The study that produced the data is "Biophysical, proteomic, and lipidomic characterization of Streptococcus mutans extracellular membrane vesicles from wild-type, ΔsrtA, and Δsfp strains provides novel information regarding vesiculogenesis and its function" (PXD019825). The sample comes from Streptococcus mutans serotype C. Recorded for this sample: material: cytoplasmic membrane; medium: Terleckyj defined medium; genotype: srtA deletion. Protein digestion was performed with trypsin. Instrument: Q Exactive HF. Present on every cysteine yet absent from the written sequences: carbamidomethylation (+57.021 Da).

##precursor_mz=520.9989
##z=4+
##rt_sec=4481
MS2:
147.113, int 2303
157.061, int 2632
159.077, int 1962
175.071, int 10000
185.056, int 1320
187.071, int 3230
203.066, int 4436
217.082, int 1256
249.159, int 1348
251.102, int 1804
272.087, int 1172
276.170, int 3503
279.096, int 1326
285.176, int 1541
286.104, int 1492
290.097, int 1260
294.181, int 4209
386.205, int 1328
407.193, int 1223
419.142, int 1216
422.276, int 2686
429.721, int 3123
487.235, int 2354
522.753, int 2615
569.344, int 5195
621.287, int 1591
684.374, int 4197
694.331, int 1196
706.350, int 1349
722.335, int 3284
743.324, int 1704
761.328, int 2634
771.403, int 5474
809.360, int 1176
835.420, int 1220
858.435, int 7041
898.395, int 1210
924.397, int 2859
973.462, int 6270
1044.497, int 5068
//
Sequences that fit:
  DSTDVKDYIADSSDFKFK [99%]
Elemental formula: C92H137N21O34; Calculated mass: 2079.9637 Da; Precursor mass error: +1.4 ppm; Bonds covered: 13 of 17; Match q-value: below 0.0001; From protein: MFS transporter (IGS65_006205, A0AAX1K0G0); Location: 209-226; Taxon: Streptococcus mutans; Order taken from the database: D1-S2, T3-D4, V5-D7
Fragment matches:
y1+: 147.113
y2+: 294.181
y3+: 422.276
y4+: 569.344
y4++: 285.176
y5+: 684.374
y6+: 771.403
y6++: 386.205
y7+: 858.435
y7++: 429.721
y8+: 973.462
y8++: 487.235
y9+: 1044.497
y9++: 522.753
b2+: 203.066
b4+: 419.142
b7+: 761.328
b8+: 924.397
y2-H2O+: 276.170
b2-H2O+: 185.056
b3-H2O+: 286.104
b7-H2O+: 743.324
a2+: 175.071
parent+++: 694.331
int AD-CO: 159.077
int AD: 187.071
int TD: 217.082
int DY-CO: 251.102
int DSS-H2O: 272.087
int DY: 279.096
int DSS: 290.097
int KDY: 407.193